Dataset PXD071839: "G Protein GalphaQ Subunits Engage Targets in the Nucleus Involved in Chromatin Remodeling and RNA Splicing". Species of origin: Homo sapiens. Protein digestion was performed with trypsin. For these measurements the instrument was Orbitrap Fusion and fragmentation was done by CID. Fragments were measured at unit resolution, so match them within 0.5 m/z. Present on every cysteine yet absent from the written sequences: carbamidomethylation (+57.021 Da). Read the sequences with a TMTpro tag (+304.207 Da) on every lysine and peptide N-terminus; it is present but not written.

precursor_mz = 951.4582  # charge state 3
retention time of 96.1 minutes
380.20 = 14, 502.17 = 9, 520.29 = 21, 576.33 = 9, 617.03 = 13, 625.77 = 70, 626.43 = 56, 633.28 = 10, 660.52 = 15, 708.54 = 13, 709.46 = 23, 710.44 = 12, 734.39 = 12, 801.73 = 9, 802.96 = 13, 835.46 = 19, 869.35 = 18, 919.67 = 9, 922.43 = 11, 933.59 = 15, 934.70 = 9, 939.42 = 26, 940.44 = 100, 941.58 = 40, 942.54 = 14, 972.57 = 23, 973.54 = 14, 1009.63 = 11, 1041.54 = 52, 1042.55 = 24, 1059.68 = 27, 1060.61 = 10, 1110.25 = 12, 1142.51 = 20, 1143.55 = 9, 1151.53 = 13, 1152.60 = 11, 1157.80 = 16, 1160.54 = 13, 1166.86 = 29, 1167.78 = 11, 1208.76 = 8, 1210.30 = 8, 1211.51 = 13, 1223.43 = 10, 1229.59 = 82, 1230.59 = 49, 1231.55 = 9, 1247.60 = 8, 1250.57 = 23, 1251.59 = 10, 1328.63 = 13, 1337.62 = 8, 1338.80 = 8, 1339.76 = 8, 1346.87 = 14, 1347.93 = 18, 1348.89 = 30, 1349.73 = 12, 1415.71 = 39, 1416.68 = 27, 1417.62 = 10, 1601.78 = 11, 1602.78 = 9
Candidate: unidentified